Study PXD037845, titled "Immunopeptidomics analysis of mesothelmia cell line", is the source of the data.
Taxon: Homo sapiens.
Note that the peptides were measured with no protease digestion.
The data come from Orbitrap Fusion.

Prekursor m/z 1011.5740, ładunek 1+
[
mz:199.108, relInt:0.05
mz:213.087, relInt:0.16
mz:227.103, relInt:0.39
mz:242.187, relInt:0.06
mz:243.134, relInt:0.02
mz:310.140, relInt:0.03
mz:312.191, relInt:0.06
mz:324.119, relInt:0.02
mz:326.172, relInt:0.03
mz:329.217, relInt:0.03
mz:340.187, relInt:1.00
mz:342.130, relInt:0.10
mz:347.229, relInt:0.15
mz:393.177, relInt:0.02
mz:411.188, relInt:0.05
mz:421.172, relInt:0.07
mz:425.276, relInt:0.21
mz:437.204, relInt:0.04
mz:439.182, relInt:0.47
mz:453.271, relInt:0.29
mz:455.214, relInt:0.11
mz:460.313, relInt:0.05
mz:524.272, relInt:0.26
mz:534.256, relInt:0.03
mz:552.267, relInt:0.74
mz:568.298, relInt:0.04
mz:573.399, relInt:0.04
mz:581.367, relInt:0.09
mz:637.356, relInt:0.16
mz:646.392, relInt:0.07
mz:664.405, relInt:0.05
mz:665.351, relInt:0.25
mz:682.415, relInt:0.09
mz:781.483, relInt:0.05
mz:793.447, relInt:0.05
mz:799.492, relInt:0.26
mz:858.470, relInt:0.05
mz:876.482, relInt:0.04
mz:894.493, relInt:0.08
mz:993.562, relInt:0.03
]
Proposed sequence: PDPELIKTV
Estimated probability: 99%
Modifications: none | Elemental formula: C46H78N10O15 | Error: +1.9 ppm | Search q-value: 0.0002 | Species: Homo sapiens | Precursor neutral mass: 1010.567 Da
Peak assignments: internal PE-CO 199.108, b2 213.087, internal PE 227.103, internal IK 242.187, internal EL 243.134, b3 310.140, internal DPE-H2O 324.119, y3-H2O 329.217, internal PEL 340.187, internal DPE 342.130, y3 347.229, a4 411.188, b4-H2O 421.172, b4 439.182, internal PELI 453.271, internal DPEL 455.214, y4 460.313, a5 524.272, b5-H2O 534.256, b5 552.267, y5 573.399, internal PELIK 581.367, a6 637.356, b6 665.351, internal PELIKT 682.415, y7-H2O 781.483, b7 793.447, y7 799.492, b8-H2O 876.482, b8 894.493, p-H2O 993.562